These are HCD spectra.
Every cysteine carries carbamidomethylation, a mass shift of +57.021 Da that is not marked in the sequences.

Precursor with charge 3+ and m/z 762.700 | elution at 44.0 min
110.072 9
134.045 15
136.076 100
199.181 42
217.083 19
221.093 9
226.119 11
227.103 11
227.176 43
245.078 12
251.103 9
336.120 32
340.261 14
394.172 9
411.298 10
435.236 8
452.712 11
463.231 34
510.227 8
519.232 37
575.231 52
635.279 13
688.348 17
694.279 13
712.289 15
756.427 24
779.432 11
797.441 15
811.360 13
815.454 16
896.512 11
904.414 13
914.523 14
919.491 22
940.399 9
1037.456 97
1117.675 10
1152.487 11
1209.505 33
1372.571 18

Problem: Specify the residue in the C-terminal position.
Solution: Aspartate (D)

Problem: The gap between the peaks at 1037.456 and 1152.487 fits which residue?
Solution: They sit 115.031 apart, and that matches aspartate (D) (residue mass 115.027).

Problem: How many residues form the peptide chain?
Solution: Residues: 21.

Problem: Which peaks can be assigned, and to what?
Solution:
y1 134.045
y5 575.231
y6 712.289
y7 811.360
y8 940.399
y9 1037.456
y9 2+ 519.232
y10 1152.487
y11 1209.505
y12 1372.571
b2 227.176
b3 340.261
b4 411.298
b8 815.454
b9 914.523
y2-H2O 245.078
y6-H2O 694.279
y9-H2O 2+ 510.227
b8-H2O 797.441
b9-H2O 896.512
a2 199.181
int. SE 217.083
int. YG 221.093
int. PQ 226.119
int. PE 227.103
int. YGD 336.120
int. PEVH 463.231
int. PEVHPQ 688.348
immonium H 110.072
immonium Y 136.076

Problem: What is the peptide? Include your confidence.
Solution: LLLASTSEVYGDPEVHPQSED - near certain

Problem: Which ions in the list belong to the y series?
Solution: y1, y5, y6, y7, y8, y9, y10, y11 and y12.